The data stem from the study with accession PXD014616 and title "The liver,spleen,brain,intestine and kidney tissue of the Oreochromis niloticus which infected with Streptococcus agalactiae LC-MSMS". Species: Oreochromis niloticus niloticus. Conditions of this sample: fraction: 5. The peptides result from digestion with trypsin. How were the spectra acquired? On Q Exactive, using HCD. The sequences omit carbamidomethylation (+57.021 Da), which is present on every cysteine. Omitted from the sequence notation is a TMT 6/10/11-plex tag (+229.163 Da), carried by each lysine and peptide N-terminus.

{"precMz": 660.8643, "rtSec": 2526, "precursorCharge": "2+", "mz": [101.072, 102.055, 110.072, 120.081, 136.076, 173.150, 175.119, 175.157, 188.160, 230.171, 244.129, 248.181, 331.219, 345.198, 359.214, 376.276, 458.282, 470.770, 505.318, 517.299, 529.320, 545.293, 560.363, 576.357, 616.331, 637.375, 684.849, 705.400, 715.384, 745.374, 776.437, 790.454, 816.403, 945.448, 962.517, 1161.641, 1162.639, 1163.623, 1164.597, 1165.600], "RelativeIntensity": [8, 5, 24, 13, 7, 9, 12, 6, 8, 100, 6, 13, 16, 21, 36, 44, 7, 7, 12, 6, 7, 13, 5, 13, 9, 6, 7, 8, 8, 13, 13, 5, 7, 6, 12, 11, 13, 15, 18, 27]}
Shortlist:
  EWAEAEK: 99%
PTMs: only the fixed ones; Chemical formula: C54[13C]8H95N11[15N]2O18; Monoisotopic mass: 1319.7127 Da; Error: +1.0 ppm; Bonds covered: 6 of 6; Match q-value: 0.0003; Taxon: Oreochromis niloticus; Order not shown by the fragments: none
Ions assigned:
* 376.28 = y1
* 505.32 = y2
* 576.36 = y3
* 705.40 = y4
* 776.44 = y5
* 962.52 = y6
* 359.21 = b1
* 545.29 = b2
* 616.33 = b3
* 745.37 = b4
* 816.40 = b5
* 945.45 = b6
* 331.22 = a1
* 517.30 = a2
* 102.06 = imm E
* 230.17 = intact tag